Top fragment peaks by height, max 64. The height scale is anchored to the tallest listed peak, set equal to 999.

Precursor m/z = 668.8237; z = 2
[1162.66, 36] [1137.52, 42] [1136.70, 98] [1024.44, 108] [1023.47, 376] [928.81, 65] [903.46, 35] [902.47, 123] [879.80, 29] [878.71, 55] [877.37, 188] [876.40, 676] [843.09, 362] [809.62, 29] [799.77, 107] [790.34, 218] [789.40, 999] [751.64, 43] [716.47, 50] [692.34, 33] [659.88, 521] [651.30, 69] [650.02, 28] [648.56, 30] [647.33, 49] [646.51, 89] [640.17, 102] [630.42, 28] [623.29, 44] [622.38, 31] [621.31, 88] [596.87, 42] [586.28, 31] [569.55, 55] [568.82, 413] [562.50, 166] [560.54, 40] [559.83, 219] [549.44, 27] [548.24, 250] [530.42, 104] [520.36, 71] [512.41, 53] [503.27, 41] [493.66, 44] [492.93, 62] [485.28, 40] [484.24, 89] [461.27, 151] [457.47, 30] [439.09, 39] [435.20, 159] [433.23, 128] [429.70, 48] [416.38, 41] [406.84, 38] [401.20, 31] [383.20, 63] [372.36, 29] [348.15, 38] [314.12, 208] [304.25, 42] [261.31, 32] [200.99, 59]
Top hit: AELFSPAWMER
Confidence: secure, 99%
Calculated mass: 1335.6282 Da
Mass error: +3.5 ppm
Bond coverage: 9 of 10
From protein: SCP-2 sterol transfer family protein (BAE27_11740, A0A1E7YL03)
Residues: 2-12
Organism: Acidithiobacillus caldus
Fragment ions:
[1162.66, 36](b(10)) [1137.52, 42](y(9) 13C) [1136.70, 98](y(9)) [1024.44, 108](y(8) 13C) [1023.47, 376](y(8)) [928.81, 65](n/a) [903.46, 35](b(8) 13C) [902.47, 123](b(8)) [879.80, 29](n/a) [878.71, 55](n/a) [877.37, 188](y(7) 13C) [876.40, 676](y(7)) [843.09, 362](n/a) [809.62, 29](n/a) [799.77, 107](n/a) [790.34, 218](y(6) 13C) [789.40, 999](y(6)) [751.64, 43](n/a) [716.47, 50](b(7)) [692.34, 33](y(5)) [659.88, 521](prec-H2O++) [651.30, 69](n/a) [650.02, 28](n/a) [648.56, 30](n/a) [647.33, 49](n/a) [646.51, 89](n/a) [640.17, 102](n/a) [630.42, 28](n/a) [623.29, 44](n/a) [622.38, 31](y(4) 13C) [621.31, 88](y(4)) [596.87, 42](n/a) [586.28, 31](n/a) [569.55, 55](n/a) [568.82, 413](y(9)++) [562.50, 166](n/a) [560.54, 40](n/a) [559.83, 219](y(9)-H2O++) [549.44, 27](b(5) 13C) [548.24, 250](b(5)) [530.42, 104](n/a) [520.36, 71](n/a) [512.41, 53](y(8)++) [503.27, 41](n/a) [493.66, 44](n/a) [492.93, 62](n/a) [485.28, 40](n/a) [484.24, 89](n/a) [461.27, 151](b(4)) [457.47, 30](n/a) [439.09, 39](n/a) [435.20, 159](y(3)) [433.23, 128](a(4)) [429.70, 48](n/a) [416.38, 41](n/a) [406.84, 38](n/a) [401.20, 31](n/a) [383.20, 63](n/a) [372.36, 29](n/a) [348.15, 38](n/a) [314.12, 208](b(3)) [304.25, 42](y(2)) [261.31, 32](n/a) [200.99, 59](b(2))

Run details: Biological source: Acidithiobacillus caldus. Conditions of this sample: strain: DSM 8584; genome: GCF_000175575.2; setting: axenic continuous culture, 38 °C; medium: Mackintosh basal salt medium with 5 mM potassium tetrathionate, pH 2.0. Cleaved with trypsin. Mass spectrometer LTQ Orbitrap Elite, fragmentation CID. MS2 resolution: low (0.5 m/z tolerance).